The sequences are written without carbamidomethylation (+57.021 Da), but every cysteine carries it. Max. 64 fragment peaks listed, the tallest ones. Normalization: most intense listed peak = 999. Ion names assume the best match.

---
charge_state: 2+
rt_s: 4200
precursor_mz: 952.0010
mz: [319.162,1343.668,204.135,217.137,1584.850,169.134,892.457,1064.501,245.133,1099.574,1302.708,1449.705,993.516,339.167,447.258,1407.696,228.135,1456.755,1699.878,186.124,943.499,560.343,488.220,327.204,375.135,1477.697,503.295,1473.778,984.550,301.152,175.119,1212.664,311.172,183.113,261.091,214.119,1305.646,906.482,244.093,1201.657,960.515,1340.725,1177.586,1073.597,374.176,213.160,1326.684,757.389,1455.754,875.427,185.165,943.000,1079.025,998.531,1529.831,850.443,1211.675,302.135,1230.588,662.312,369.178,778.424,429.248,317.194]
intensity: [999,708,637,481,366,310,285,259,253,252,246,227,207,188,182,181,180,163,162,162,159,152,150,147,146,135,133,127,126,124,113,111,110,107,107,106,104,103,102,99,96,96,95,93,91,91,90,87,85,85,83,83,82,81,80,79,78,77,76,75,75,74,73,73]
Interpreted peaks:
  204.135 y2+ +GK
  319.162 y3+ +N[Deamidated]
  447.258 y4+ +K
  560.343 y5+ +I
  960.515 y8+ +RED
  1073.597 y9+ +I
  1201.657 y10+ +Q
  1302.708 y11+ +T
  1529.831 y13+ +NL
  245.133 b2+ +IM
  374.176 b3+ +E
  488.220 b4+ +N
  943.499 b8+
  1343.668 b11+ +RED
  1456.755 b12+ +I
  1584.850 b13+ +K
  1699.878 b14+ +N[Deamidated]
  850.443 b14++
  186.124 y2-H2O+
  301.152 y3-H2O+
  302.135 y3-NH3+
  429.248 y4-H2O+
  217.137 a2+
  943.000 prec-H2O++
  228.135 int(NL)
  244.093 int(EN)
  261.091 int(ME)
  375.135 int(MEN)
Hits:
- IMENLTQIREDIKN[Deamidated]GK: 0.99
Modified residues: deamidation on N14; Theoretical neutral mass: 1901.9881 Da; Intensity explained: 57%; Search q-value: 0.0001; Source protein: Bacterial extracellular solute-binding protein, family 7 (HMPREF0397_0438, D5RB53); Residues: 332-347; Organism: Fusobacterium nucleatum; Precursor neutral mass: 1901.987 Da

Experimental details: Sample source (organism): Fusobacterium nucleatum subsp. nucleatum ATCC 23726. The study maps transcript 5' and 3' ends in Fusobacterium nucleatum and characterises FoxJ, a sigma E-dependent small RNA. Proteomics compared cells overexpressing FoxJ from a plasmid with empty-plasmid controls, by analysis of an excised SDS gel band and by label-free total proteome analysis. Recorded for this sample: strain: ATCC 23726; material: cells; genome: NZ_CP028109.1. Digestion: trypsin. Measured on Orbitrap Fusion (HCD).